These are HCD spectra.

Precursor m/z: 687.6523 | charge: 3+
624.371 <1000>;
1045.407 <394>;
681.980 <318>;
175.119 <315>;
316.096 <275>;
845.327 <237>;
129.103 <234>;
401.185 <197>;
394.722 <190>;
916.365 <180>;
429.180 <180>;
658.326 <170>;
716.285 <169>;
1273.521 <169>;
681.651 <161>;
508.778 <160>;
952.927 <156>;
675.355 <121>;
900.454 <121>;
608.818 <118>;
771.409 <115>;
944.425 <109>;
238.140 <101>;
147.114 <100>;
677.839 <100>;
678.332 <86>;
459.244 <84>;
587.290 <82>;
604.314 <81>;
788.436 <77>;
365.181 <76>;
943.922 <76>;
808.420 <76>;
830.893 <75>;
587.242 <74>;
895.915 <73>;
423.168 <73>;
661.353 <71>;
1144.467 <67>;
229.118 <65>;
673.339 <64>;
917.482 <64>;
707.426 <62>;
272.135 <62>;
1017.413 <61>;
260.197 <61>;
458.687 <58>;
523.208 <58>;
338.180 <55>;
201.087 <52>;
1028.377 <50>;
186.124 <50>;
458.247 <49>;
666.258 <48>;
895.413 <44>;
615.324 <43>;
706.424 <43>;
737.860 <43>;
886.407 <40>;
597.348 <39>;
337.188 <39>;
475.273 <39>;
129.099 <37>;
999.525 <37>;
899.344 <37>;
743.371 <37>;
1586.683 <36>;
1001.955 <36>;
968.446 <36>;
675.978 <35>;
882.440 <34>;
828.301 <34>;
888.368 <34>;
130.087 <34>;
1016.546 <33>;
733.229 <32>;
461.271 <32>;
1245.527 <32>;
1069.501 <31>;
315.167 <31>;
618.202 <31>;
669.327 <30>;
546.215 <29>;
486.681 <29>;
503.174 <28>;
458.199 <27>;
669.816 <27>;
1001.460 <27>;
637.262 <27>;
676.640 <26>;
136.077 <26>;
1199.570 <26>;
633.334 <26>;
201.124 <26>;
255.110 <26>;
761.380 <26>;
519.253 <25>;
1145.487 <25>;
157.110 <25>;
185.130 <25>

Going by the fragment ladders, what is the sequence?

The precursor sits at m/z 687.6523 with charge 3+, so the neutral mass is 2059.935 Da.

y series | from C-terminus | start H2O + H+ (19.018):
y1 175.119: +156.101 = R
y ion 475.273: +300.154 = a gap, left open
y ion 604.314: +129.041 = E
y ion 675.355: +71.041 = A
y ion 788.436: +113.081 = L/I
y ion 917.482: +129.046 = E
y ion 1016.546: +99.064 = V
From: last y ion; to: whole peptide (MH+); difference: 1044.40 = a gap, left open

b ladder, starting at 1.007 for a proton, read from the N-terminus:
b2 272.135: +271.128 = a gap that may be D + R (this step gives no order)
b ion 458.199: +186.064 = a gap that may be W, or A + D, or E + G (this step gives no order)
b ion 587.242: +129.043 = E
b ion 716.285: +129.043 = E
b ion 845.327: +129.042 = E
b ion 916.365: +71.038 = A
b ion 1045.407: +129.042 = E
b ion 1144.467: +99.060 = V
b ion 1273.521: +129.054 = E
b ion 1586.683: +313.162 = a gap, left open

Putting the steps together: (271.128 Da)(186.064 Da)EEEAEVELAE(300.154 Da)R. This is not a full sequence. I and L are not distinguished.

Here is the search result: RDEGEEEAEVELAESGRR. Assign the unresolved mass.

The gap of 271.128 is RD, calculated 271.128.
The gap of 186.064 is EG, calculated 186.064.
The gap of 300.154 is SGR, calculated 300.155.
The peptide's calculated mass is 2059.941 Da.

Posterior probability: 0.99
Peak labels:
  157.110 y1-H2O
  175.119 y1
  185.130 internal-LA
  201.087 internal-EA
  201.124 internal-EV-CO
  229.118 internal-EV
  238.140 y4++
  255.110 b2-NH3
  272.135 b2
  338.180 y6++
  394.722 y7++
  423.168 b7++
  458.199 b4
  458.247 y4-NH3
  458.687 b8++
  459.244 y8++
  475.273 y4
  508.778 y9++
  523.208 b9++
  587.242 b5
  587.290 y5-NH3
  604.314 y5
  608.818 y11++
  637.262 b11++
  658.326 y6-NH3
  673.339 y12++
  675.355 y6
  681.651 prec-H2O+++
  681.980 prec-NH3+++
  716.285 b6
  737.860 y13++
  771.409 y7-NH3
  788.436 y7
  828.301 b7-NH3
  830.893 y15++
  845.327 b7
  886.407 y16-H2O++
  888.368 a8
  895.413 y16++
  895.915 y16++ iso1
  899.344 b8-NH3
  900.454 y8-NH3
  916.365 b8
  917.482 y8
  943.922 b17++
  944.425 b17++ iso1
  952.927 y17++
  999.525 y9-NH3
  1016.546 y9
  1017.413 a9
  1028.377 b9-NH3
  1045.407 b9
  1144.467 b10
  1245.527 a11
  1273.521 b11
  1586.683 b14